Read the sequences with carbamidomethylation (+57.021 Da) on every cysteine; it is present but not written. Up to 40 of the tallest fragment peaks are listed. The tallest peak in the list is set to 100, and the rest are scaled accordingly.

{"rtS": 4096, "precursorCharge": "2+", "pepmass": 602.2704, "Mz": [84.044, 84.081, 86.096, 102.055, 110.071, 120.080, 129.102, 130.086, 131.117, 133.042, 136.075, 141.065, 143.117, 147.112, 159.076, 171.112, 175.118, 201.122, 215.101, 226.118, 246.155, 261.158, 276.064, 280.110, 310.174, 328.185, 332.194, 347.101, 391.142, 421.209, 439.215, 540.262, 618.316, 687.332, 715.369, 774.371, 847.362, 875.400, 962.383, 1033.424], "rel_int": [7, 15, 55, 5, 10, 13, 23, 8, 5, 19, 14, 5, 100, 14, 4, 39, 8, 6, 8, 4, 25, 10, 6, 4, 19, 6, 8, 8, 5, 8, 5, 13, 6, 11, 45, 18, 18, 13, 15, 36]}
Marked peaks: 84.044 immonium E-H2O, 84.081 immonium K-NH3, 102.055 immonium E, 120.080 immonium F, 129.102 y1-H2O, 130.086 y1-NH3, 133.042 immonium C(cam), 136.075 immonium Y, 143.117 a2, 147.112 y1, 171.112 b2, 276.064 int DC, 310.174 y2, 347.101 int ADC, 421.209 y3-H2O, 439.215 y3, 540.262 y4, 687.332 y5, 847.362 y6, 962.383 y7, 1033.424 y8
Candidates:
1. AVADCFTEYK, probability 99%
Modified residues: only the fixed ones | Elemental formula: C53H78N12O18S | Monoisotopic mass: 1202.5278 Da | Precursor mass error: -1.3 ppm | Matched intensity: 62% | Cleavages seen: 8 of 9 | Organism: Mytilus edulis | Measured neutral mass: 1202.526 Da | Order not shown by the fragments: A1-V2

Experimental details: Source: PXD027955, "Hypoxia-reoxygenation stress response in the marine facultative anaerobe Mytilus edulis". Species sampled: Mytilus edulis. Recorded for this sample: material: digestive gland mitochondria; extract: phosphoprotein enrichment; treatment: hypoxia-reoxygenation (10 min anoxia, 15 min reoxygenation). The proteins underwent trypsin digestion. Acquired on Q Exactive.